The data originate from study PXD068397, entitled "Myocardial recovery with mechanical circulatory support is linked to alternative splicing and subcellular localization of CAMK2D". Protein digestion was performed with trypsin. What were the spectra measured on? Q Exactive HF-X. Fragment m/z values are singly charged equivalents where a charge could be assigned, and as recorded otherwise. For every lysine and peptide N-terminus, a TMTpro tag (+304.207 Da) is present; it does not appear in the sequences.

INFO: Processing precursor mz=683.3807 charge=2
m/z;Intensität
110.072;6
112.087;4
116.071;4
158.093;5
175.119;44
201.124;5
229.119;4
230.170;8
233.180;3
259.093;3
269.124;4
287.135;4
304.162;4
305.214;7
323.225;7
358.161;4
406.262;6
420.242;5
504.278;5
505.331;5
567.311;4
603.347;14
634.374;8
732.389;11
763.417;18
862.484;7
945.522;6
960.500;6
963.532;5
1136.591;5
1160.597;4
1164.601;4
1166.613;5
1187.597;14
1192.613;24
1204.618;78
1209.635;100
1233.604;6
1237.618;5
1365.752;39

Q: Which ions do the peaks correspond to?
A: immonium R-NH3 (112.087) | y1-NH3 (158.093) | y1 (175.119) | y2-NH3 (287.135) | y2 (304.162) | intact tag (305.214) | internal VEE (358.161) | b1 (406.262) | y4 (504.278) | b2 (505.331) | y5 (603.347) | b3 (634.374) | y6 (732.389) | b4 (763.417) | b5 (862.484) | b6-H2O (945.522) | y8 (960.500) | b6 (963.532) | precursor (1365.752)

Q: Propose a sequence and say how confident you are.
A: TVEEVTVER, 0.99

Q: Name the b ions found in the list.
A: b1, b2, b3, b4, b5 and b6.